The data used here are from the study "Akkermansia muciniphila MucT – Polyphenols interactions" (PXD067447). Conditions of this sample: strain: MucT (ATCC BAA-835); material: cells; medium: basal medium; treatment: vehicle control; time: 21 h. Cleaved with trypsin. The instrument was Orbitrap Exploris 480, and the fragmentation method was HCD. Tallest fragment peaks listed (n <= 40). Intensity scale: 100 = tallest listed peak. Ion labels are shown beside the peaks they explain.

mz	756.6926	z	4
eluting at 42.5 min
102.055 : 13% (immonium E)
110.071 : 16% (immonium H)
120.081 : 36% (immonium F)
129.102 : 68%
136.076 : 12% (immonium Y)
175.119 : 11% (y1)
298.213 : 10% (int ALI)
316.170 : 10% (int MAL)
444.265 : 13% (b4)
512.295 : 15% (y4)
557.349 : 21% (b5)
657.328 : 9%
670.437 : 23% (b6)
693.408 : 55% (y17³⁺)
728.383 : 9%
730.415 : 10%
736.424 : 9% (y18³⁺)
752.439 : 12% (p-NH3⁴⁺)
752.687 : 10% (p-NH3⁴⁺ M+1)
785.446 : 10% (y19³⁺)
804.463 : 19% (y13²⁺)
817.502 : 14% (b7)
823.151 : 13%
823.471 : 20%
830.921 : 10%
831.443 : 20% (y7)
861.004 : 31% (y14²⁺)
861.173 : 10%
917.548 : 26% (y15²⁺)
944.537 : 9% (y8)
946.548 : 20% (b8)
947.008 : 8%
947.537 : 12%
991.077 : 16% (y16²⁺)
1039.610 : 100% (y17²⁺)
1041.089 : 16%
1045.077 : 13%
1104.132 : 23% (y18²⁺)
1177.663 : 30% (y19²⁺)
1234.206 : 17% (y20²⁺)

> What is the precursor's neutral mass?
It comes to 3022.741 Da, via (m/z − 1.00728) × 4.

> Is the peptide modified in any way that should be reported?
The answer is no.

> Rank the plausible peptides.
KMALILFEPFIIHRLKELGYVHTVR
Confidence: very strong, 99%
Runners-up: none close

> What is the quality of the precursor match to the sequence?
m/z (calc) = 756.6899; error = +3.5 ppm.

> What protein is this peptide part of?
DNA-directed RNA polymerase subunit beta' (rpoC, B2UQY1), residues 375 to 399.

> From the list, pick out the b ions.
b4, b5, b6, b7 and b8.